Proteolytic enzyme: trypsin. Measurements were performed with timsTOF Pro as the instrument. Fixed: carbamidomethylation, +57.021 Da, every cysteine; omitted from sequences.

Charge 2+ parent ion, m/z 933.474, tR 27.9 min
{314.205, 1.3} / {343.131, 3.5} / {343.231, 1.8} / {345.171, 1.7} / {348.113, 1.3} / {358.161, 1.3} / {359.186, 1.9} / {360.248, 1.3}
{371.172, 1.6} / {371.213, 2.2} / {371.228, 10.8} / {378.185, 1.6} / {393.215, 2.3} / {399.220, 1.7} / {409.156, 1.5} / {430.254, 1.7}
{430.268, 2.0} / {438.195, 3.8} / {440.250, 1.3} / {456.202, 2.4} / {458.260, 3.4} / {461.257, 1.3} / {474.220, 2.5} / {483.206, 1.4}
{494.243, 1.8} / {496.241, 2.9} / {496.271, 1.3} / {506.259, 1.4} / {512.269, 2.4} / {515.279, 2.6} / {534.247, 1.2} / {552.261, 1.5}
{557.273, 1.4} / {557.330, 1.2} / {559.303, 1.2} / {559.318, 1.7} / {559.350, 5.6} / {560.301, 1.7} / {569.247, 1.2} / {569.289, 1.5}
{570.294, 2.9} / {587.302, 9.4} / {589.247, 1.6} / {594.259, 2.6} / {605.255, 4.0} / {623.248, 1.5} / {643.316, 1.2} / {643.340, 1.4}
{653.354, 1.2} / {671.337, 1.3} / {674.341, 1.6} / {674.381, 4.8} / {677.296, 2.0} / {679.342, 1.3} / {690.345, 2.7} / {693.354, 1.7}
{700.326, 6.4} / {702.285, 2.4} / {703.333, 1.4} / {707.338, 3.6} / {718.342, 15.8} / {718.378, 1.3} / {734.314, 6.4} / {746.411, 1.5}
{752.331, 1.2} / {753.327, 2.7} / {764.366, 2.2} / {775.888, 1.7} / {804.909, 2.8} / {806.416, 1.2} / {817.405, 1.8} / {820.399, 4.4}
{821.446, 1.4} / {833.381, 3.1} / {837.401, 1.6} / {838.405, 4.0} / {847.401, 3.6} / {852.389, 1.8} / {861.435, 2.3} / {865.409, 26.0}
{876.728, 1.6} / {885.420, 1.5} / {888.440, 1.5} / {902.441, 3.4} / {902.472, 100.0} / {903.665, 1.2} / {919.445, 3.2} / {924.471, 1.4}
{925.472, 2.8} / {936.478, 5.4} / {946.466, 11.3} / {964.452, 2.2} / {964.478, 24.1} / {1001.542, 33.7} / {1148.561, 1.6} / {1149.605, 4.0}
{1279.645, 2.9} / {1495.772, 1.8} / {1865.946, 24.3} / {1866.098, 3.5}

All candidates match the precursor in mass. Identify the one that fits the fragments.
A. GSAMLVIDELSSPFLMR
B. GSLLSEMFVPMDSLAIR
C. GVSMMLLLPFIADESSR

GSLLSEMFVPMDSLAIR (B).

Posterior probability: 99%
Fragment ions:
* 314.205 = internal SLL
* 343.231 = a4
* 371.228 = b4
* 378.185 = internal MFV
* 430.268 = a5
* 440.250 = b5-H2O
* 458.260 = b5
* 559.303 = a6
* 559.350 = y5
* 569.289 = b6-H2O
* 587.302 = b6
* 674.381 = y6
* 690.345 = a7
* 700.326 = b7-H2O
* 718.342 = b7
* 804.909 = y14(2+)
* 847.401 = b8-H2O
* 865.409 = b8
* 902.472 = y8
* 924.471 = precursor-H2O(2+)
* 936.478 = a9
* 946.466 = b9-H2O
* 964.478 = b9
* 1001.542 = y9
* 1279.645 = y11
* 1865.946 = precursor